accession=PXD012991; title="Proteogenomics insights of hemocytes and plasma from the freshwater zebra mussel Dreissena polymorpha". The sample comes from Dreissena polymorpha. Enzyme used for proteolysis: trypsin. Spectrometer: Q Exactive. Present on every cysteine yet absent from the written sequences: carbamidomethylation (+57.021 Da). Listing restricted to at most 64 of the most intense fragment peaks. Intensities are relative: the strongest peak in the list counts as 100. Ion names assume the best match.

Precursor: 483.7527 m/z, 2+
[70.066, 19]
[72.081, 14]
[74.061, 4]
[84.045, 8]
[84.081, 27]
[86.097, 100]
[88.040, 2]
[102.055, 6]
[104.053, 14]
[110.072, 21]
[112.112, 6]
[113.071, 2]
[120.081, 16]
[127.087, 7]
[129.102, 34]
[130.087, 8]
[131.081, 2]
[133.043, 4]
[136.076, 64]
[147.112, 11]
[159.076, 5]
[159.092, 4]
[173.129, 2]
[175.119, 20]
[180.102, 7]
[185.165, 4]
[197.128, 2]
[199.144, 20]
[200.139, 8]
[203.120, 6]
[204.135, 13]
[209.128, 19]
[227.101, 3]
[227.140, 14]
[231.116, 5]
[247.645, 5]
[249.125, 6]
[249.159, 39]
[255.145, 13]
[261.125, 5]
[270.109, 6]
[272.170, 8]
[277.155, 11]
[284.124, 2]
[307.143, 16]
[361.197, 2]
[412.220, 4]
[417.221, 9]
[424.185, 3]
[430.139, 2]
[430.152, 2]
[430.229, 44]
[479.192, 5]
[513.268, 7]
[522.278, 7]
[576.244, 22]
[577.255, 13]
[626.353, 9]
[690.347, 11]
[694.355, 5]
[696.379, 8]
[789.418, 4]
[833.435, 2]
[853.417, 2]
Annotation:
| m/z | ion |
|---|---|
| 147.112 | y1 +K |
| 204.135 | y2 +G |
| 430.229 | y4 +PE |
| 577.255 | y5 +M(+15.99) |
| 690.347 | y6 +I |
| 853.417 | y7 +Y |
| 277.155 | b2 +LY |
| 129.102 | y1-H2O |
| 130.087 | y1-NH3 |
| 412.220 | y4-H2O |
| 513.268 | y5-CH4SO |
| 626.353 | y6-CH4SO |
| 789.418 | y7-CH4SO |
| 249.159 | a2 |
| 227.101 | int PE |
| 261.125 | int IM(+15.99) |
| 284.124 | int PEG |
| 70.066 | P immonium |
| 84.045 | E-H2O immonium |
| 84.081 | K-NH3 immonium |
| 86.097 | L/I immonium |
| 102.055 | E immonium |
| 104.053 | M immonium |
| 136.076 | Y immonium |
Matches:
1. LYIM(+15.99)PEGK (near certain, 99%)
PTMs: oxidation on M4 | Chemical formula: C44H71N9O13S | Backbone bonds with an ion: 6 of 7 | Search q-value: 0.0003 | Source protein: AB hydrolase-1 domain-containing protein (DPMN_170270, A0A9D4IEF1) | Protein positions: 279-286 | Order taken from the database: P5-E6